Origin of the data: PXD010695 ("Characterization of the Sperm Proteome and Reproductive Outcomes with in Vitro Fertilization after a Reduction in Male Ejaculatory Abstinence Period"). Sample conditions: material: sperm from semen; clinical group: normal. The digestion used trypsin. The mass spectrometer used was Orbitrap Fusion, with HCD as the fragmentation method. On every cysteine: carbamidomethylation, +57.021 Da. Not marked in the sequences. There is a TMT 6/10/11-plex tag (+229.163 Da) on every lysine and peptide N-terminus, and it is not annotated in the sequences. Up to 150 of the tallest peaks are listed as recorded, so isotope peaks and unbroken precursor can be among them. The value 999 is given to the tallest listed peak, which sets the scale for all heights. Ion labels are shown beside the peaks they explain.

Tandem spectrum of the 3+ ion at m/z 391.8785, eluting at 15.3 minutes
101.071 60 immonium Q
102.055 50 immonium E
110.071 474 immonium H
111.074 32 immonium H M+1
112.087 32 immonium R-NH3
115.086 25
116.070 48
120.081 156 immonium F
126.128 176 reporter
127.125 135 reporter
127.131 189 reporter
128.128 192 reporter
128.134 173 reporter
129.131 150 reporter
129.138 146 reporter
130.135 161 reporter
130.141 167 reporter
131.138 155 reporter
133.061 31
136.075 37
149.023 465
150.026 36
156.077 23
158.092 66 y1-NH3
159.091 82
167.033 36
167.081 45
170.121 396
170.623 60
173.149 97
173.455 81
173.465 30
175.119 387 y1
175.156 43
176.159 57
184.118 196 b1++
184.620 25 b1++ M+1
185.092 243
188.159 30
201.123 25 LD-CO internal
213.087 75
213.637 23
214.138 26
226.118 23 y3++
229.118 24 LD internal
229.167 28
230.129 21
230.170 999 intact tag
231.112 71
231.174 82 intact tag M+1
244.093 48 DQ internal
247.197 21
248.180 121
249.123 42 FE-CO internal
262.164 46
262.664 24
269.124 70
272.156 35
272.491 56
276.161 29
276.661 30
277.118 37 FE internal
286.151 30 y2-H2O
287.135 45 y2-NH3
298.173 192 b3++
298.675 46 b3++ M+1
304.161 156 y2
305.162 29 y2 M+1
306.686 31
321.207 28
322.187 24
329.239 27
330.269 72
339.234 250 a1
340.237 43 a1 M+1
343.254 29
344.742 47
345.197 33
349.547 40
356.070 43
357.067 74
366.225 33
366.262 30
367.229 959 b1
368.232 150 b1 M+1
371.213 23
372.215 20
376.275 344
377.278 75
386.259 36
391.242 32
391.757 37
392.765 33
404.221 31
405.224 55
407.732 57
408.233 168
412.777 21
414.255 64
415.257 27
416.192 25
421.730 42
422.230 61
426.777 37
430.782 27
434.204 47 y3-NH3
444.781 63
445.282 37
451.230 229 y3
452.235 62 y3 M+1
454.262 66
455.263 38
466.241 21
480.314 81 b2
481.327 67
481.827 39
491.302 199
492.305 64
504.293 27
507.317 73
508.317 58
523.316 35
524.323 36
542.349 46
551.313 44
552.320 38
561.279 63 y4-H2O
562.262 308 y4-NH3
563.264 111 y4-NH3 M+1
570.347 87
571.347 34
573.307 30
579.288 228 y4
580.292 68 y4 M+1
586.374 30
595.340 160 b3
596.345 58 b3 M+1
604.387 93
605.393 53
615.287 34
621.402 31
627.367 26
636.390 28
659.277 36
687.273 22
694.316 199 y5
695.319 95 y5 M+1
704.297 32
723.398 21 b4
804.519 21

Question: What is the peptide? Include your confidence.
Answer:
1. HLDQFER - confident, 99%

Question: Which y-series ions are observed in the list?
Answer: y1, y2, y3, y4 and y5.

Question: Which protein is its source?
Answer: cAMP-dependent protein kinase catalytic subunit alpha (PRKACA, P17612), residues 40 to 46.

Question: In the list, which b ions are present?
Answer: b1, b2, b3 and b4.